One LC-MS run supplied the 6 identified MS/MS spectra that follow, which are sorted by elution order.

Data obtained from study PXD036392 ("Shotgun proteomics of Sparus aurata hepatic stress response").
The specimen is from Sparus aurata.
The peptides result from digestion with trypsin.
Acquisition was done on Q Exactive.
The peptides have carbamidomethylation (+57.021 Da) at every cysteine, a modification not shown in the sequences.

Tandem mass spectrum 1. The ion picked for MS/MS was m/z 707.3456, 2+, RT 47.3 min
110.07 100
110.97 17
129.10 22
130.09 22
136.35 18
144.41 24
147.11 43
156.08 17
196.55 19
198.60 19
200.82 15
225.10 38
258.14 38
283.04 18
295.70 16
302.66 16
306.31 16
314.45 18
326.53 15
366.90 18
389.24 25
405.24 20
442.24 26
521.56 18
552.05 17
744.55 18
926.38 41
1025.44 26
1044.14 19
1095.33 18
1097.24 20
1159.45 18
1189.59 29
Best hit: HSDTGLEADVLEK (90%)
Elemental formula: C59H96N16O24
Theoretical neutral mass: 1412.6783 Da
Mass error: -1.2 ppm
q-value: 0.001
Peak identities:
y1 147.11
y3 389.24
y11 1189.59
b2 225.10
b9 926.38
b10 1025.44
y1-H2O 129.10
y1-NH3 130.09
y2-H2O 258.14
imm H 110.07

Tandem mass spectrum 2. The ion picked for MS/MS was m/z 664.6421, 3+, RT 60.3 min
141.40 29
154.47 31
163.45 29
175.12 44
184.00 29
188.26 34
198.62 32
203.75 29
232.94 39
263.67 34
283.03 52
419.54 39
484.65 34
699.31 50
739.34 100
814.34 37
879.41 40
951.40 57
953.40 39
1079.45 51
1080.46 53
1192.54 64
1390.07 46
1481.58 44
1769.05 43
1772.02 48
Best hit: LGQSEPTSLQHDMETYR (90%)
Elemental formula: C83H130N24O31S
Theoretical neutral mass: 1990.9055 Da
Mass error: -0.5 ppm
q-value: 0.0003
Peak identities:
y1 175.12
y5 699.31
y6 814.34
y7 951.40
y8 1079.45
y9 1192.54
y12 2+ 739.34
y8 isotope 1080.46

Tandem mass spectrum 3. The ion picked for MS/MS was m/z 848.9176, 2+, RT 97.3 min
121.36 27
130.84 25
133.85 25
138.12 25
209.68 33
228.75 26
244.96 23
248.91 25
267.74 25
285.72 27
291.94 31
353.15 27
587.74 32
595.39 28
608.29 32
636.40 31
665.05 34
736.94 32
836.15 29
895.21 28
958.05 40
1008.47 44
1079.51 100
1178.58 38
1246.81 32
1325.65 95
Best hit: SAGGVFVADEVQTGFGR (90%)
Elemental formula: C74H113N21O25
Theoretical neutral mass: 1695.8216 Da
Mass error: -0.6 ppm
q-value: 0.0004
Peak identities:
y9 1008.47
y10 1079.51
y11 1178.58
y12 1325.65

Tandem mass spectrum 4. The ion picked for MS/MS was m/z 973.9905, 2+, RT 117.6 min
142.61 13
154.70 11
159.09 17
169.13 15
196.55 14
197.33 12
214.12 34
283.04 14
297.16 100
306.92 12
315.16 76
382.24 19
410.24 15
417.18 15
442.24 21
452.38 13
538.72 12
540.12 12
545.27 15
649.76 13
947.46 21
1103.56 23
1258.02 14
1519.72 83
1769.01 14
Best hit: VNTIPGFDGVVETADDAVK (90%)
Elemental formula: C85H135N21O31
Theoretical neutral mass: 1945.9633 Da
Mass error: +1.6 ppm
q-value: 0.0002
Peak identities:
y9 947.46
y11 1103.56
y15 1519.72
b2 214.12
b3 315.16
b3-H2O 297.16
b4-H2O 410.24
internal PGFD 417.18

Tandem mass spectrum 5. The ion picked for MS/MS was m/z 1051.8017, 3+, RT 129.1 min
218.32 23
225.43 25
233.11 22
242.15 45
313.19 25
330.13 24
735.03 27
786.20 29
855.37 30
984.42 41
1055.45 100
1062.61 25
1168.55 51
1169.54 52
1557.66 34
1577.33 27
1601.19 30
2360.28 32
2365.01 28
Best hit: LQAYLEEHEDDVDVDDVLAEDTEDFTK (90%)
Elemental formula: C135H201N31O56
Theoretical neutral mass: 3152.3833 Da
Mass error: -0.0 ppm
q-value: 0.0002
Peak identities:
y7 855.37
y8 984.42
y9 1055.45
y10 1168.55
b2 242.15
b3 313.19
b13 1557.66
internal DDV 330.13
y10 isotope 1169.54

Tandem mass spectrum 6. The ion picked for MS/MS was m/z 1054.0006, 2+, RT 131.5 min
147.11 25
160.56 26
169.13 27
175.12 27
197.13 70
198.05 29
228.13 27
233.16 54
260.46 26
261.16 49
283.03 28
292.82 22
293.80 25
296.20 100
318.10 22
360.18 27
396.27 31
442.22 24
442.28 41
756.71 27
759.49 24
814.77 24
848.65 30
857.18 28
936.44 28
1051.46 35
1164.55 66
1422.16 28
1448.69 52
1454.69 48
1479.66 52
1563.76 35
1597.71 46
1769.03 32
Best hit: GIGMWNGNILDYSDEPVAR (90%)
Elemental formula: C92H139N25O30S
Theoretical neutral mass: 2105.9840 Da
Mass error: +1.2 ppm
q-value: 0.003
Peak identities:
y1 175.12
y4 442.28
y8 936.44
y9 1051.46
y10 1164.55
y13 1448.69
b3 228.13